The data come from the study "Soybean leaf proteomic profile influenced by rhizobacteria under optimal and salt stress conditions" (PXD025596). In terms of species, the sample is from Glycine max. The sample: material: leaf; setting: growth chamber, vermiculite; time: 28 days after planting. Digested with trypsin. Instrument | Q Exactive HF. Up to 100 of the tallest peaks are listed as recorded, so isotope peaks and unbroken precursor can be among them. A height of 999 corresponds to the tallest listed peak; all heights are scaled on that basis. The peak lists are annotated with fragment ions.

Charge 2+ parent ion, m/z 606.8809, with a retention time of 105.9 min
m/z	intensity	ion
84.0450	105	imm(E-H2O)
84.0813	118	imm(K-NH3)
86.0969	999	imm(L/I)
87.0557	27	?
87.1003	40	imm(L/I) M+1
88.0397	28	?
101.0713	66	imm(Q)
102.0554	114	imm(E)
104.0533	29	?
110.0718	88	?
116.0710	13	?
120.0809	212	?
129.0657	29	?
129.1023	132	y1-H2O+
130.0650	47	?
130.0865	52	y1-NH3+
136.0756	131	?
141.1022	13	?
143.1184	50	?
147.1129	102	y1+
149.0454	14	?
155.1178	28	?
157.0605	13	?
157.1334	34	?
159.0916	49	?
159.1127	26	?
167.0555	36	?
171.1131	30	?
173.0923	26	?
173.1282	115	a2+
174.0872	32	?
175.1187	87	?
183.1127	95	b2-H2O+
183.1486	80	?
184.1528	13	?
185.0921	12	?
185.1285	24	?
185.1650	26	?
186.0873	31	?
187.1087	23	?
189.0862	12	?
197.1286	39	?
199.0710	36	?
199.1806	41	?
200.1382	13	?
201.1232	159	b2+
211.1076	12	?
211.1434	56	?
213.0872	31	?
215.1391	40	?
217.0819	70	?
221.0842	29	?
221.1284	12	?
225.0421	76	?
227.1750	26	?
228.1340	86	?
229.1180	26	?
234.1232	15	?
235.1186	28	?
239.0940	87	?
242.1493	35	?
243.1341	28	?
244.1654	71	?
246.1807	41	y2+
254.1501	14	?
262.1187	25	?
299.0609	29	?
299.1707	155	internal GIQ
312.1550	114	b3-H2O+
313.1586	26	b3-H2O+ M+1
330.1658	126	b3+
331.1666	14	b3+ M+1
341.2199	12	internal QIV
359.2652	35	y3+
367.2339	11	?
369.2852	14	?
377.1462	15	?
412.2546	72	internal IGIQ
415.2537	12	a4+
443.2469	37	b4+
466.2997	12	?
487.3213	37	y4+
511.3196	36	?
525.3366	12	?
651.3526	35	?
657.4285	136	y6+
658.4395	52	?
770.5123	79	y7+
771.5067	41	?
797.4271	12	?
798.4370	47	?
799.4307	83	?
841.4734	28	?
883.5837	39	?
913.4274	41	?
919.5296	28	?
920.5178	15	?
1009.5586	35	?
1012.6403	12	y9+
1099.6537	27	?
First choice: LSELIGIQIVK
Chance of being right: 99%
Not ruled out: none
Mods: none; Formula: C56H101N13O16; Precursor mass error: -1.4 ppm; Intensity explained: 52%; Bond coverage: 8 of 10; Protein match: Phosphoglycerate kinase (LOC100795933, I1KTX8); Residues: 163-173; Protein's organism: Glycine max; Precursor neutral mass: 1211.747 Da; Stretches of unproven order: L1-S2, G6-I7